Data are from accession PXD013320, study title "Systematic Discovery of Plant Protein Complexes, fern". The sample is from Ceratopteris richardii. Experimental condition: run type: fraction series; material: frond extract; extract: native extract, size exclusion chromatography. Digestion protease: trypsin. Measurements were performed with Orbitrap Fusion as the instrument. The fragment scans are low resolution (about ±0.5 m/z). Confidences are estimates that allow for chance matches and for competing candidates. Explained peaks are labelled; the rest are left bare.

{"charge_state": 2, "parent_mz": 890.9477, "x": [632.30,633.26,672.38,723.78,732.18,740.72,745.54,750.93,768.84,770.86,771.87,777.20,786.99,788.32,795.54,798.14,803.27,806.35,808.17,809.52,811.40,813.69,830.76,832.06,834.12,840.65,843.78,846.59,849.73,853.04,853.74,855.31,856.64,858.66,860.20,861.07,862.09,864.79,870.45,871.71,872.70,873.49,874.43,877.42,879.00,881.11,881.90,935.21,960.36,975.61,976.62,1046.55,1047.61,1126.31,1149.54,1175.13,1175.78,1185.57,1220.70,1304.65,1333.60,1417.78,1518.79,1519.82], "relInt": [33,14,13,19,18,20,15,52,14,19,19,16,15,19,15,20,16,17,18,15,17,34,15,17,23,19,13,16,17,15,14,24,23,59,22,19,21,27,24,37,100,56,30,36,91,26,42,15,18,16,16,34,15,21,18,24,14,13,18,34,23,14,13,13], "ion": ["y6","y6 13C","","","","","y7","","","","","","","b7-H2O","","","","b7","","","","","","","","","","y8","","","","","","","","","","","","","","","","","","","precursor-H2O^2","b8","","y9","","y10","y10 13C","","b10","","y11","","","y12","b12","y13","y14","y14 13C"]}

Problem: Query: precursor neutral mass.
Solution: The neutral mass is 1779.881 Da, from (m/z − 1.00728) × 2.

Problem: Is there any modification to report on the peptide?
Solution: Yes. Modification list: oxidation on M2.

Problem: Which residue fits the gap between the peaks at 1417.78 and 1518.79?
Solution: Peak-to-peak difference 101.01; matches threonine (T), residue mass 101.05.

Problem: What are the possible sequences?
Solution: DM[Oxidation]TLEEAETLALSTLK
P(correct): 99%
Alternatives: none close

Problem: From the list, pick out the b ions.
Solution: b7, b8, b10 and b12.